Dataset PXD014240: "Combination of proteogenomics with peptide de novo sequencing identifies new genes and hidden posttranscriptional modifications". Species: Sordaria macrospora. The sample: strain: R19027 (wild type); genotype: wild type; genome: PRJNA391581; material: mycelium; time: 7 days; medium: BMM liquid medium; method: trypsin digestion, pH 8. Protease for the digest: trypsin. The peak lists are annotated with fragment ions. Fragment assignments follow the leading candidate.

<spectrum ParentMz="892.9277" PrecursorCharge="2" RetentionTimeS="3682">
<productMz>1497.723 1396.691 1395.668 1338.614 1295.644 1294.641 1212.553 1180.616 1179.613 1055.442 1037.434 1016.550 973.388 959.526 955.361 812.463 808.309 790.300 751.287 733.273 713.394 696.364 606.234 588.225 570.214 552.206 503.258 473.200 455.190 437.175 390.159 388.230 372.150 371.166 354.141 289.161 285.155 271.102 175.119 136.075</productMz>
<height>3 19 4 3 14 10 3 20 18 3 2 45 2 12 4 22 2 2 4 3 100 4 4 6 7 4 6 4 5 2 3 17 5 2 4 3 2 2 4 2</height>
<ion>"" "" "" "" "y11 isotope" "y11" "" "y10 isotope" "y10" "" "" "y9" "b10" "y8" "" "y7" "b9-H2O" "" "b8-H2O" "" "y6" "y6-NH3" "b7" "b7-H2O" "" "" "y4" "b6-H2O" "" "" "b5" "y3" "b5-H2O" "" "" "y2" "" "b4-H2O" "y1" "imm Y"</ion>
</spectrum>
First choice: SGSGTTDYGFVPLDVNR
Certainty: 99%
Other candidates: none close
Calculated mass: 1783.8377 Da
Bond coverage: 11 of 16
Protein's organism: Sordaria macrospora
Observed mass: 1783.841 Da